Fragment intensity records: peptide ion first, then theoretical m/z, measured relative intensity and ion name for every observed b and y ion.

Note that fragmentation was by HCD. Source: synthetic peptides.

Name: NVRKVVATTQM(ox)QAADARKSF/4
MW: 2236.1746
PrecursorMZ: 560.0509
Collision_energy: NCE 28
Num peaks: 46
166.086 100 y1
214.119 6 b2
253.118 9 y2
299.195 28 b5^2
304.679 66 y5^2
348.729 32 b6^2
362.193 9 y6^2
366.552 9 b10^3
381.213 4 y3
384.248 17 b7^2
397.711 19 y7^2
415.564 49 b11^3
423.540 4 y11^3
433.230 11 y8^2
434.772 15 b8^2
457.222 13 y12^3
458.250 19 b12^3
481.929 13 b13^3
485.296 15 b9^2
490.905 6 y13^3
497.259 15 y9^2
498.315 21 b4
505.608 4 b14^3
537.314 9 y4
549.325 77 b10^2
570.777 45 y10^2
597.383 28 b5
608.352 32 y5
622.843 40 b11^2
634.806 34 y11^2
662.362 11 b18^3
685.330 49 y12^2
686.872 36 b12^2
691.372 11 b19^3
696.452 13 b6
708.385 6 y19^3
722.390 23 b13^2
723.378 51 y6
735.854 72 y13^2
767.489 13 b7
771.372 66 y14^2
794.416 89 y7
815.422 19 b15^2
820.907 19 y15^2
865.453 40 y8
993.511 11 y9

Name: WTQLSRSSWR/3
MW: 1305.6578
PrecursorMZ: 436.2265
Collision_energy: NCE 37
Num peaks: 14
175.119 52 y1
288.134 5 b2
346.185 5 y5^2
361.198 10 y2
389.701 29 y6^2
430.225 2 b7^2
446.243 35 y7^2
448.230 14 y3
510.273 51 y8^2
535.262 37 y4
560.797 100 y9^2
566.780 2 b9^2
778.395 2 y6
946.474 3 b8

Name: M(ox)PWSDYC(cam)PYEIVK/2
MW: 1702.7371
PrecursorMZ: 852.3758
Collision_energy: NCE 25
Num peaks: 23
147.113 26 y1
245.095 34 b2
246.181 36 y2
359.265 27 y3
431.175 48 b3
488.308 12 y4
518.207 11 b4
633.234 13 b5
651.371 2 y5
730.332 28 y11^2
748.424 79 y6
778.858 30 y12^2
796.297 12 b6
908.455 51 y7
956.328 26 b7
1071.518 31 y8
1186.545 45 y9
1216.444 2 b9
1273.577 100 y10
1345.486 15 b10
1458.570 7 b11
1459.656 37 y11
1556.709 7 y12

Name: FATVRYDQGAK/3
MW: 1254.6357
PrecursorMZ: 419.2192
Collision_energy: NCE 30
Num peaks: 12
147.113 27 y1
218.150 11 y2
219.113 14 b2
275.171 9 y3
403.230 20 y4
419.229 5 b4
468.749 12 y8^2
518.257 2 y5
519.272 95 y9^2
554.791 100 y10^2
681.320 4 y6
837.421 3 y7

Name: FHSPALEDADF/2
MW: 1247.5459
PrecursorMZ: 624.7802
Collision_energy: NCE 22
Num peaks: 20
166.086 91 y1
281.113 88 y2
285.135 8 b2
352.150 6 y3
372.167 7 b3
391.695 6 b7^2
449.209 24 b8^2
467.177 11 y4
484.727 24 b9^2
540.257 17 b5
542.241 67 b10^2
596.220 13 y5
653.341 47 b6
709.304 5 y6
782.383 53 b7
877.394 5 y8
897.410 33 b8
964.426 4 y9
968.447 84 b9
1083.474 100 b10

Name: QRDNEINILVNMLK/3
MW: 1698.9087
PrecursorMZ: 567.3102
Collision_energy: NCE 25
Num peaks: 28
147.113 6 y1
260.197 5 y2
322.143 18 b5^2
359.220 4 y6^2
378.685 13 b6^2
391.237 3 y3
415.762 3 y7^2
435.707 35 b7^2
472.784 2 y8^2
492.249 25 b8^2
505.280 21 y4
514.237 3 b4
529.326 1 y9^2
548.791 4 b9^2
598.325 2 b10^2
604.349 74 y5
643.279 87 b5
655.347 2 b11^2
717.433 100 y6
720.867 4 b12^2
756.363 28 b6
777.409 1 b13^2
830.517 33 y7
870.406 48 b7
944.560 60 y8
983.490 17 b8
1057.644 2 y9
1096.575 1 b9

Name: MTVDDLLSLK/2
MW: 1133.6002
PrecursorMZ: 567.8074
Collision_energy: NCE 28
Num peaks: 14
147.113 6 y1
233.095 37 b2
260.197 3 y2
347.229 14 y3
447.191 1 b4
451.763 2 y8^2
460.313 6 y4
502.287 2 y9^2
562.218 1 b5
573.397 8 y5
688.424 15 y6
803.451 62 y7
902.519 100 y8
1003.567 60 y9

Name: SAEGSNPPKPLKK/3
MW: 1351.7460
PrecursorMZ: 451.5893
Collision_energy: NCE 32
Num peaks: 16
147.113 36 y1
159.076 89 b2
275.208 13 y2
288.119 4 b3
355.750 4 y6^2
404.276 66 y7^2
461.298 11 y8^2
485.345 43 y4
504.814 6 y9^2
533.324 62 y10^2
597.846 47 y11^2
613.440 6 y5
633.364 9 y12^2
710.492 34 y6
807.545 100 y7
1065.641 2 y10

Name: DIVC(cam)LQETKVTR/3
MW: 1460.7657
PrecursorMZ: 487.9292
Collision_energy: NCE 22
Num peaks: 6
229.118 20 b2
328.187 4 b3
431.243 3 y7^2
487.785 34 y8^2
567.800 46 y9^2
617.335 100 y10^2

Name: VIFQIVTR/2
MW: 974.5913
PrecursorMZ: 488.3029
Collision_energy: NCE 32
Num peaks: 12
175.119 16 y1
213.160 18 b2
276.167 5 y2
360.228 2 b3
375.235 13 y3
382.227 2 y6^2
488.319 42 y4
601.371 2 b5
616.378 29 y5
700.439 3 b6
763.446 100 y6
876.530 10 y7

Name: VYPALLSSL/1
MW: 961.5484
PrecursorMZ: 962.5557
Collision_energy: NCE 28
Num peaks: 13
219.134 2 y2
263.139 9 b2
306.166 5 y3
360.192 8 b3
419.250 5 y4
431.229 20 b4
532.334 8 y5
544.313 46 b5
657.397 49 b6
700.424 100 y7
744.429 11 b7
831.461 5 b8
863.487 5 y8

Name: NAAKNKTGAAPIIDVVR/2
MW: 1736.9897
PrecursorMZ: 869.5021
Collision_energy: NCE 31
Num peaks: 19
175.119 20 y1
186.087 30 b2
257.124 30 b3
373.256 30 y3
385.219 10 b4
488.283 10 y4
499.262 20 b5
627.357 15 b6
728.405 15 b7
741.444 25 y14^2
776.962 25 y15^2
811.504 45 y7
882.541 25 y8
927.501 15 b10
953.578 10 y9
1010.599 75 y10
1111.647 100 y11
1239.742 45 y12
1353.785 60 y13